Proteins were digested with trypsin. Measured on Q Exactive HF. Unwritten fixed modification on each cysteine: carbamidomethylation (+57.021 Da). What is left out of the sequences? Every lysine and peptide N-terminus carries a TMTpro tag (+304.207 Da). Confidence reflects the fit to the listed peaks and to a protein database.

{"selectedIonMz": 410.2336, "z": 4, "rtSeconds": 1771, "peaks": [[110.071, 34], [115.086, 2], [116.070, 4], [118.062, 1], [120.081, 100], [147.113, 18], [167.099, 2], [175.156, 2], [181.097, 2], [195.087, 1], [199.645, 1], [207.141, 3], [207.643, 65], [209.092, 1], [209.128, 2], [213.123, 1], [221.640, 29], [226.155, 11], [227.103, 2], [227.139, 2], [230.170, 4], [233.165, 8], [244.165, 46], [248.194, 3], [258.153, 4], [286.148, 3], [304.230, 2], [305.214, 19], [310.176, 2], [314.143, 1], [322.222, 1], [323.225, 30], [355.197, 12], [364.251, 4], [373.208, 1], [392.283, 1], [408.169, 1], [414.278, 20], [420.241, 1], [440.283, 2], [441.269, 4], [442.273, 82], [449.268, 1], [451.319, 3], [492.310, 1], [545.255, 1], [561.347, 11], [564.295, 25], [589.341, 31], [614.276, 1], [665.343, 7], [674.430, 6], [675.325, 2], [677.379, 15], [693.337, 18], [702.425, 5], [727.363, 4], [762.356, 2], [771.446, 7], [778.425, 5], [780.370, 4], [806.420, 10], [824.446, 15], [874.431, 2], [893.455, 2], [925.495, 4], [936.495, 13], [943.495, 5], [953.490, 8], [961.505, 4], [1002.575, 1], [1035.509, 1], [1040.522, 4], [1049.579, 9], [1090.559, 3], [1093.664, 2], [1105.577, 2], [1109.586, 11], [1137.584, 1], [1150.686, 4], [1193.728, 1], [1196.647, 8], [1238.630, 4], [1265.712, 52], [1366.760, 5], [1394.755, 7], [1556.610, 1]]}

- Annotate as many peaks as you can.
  [(120.081, "immonium F"), (442.273, "b1"), (110.071, "immonium H"), (589.341, "b2"), (221.640, "b1(2+)"), (414.278, "a1"), (305.214, "intact tag"), (936.495, "y6"), (561.347, "a2"), (1049.579, "y7"), (1196.647, "y8"), (771.446, "b4-H2O"), (674.430, "a3"), (702.425, "b3"), (943.495, "b6-H2O"), (961.505, "b6"), (451.319, "y1"), (227.103, "internal EP"), (209.092, "internal EP-H2O")]

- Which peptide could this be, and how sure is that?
  HFISGDEPK - very high

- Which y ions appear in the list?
  y1, y6, y7 and y8.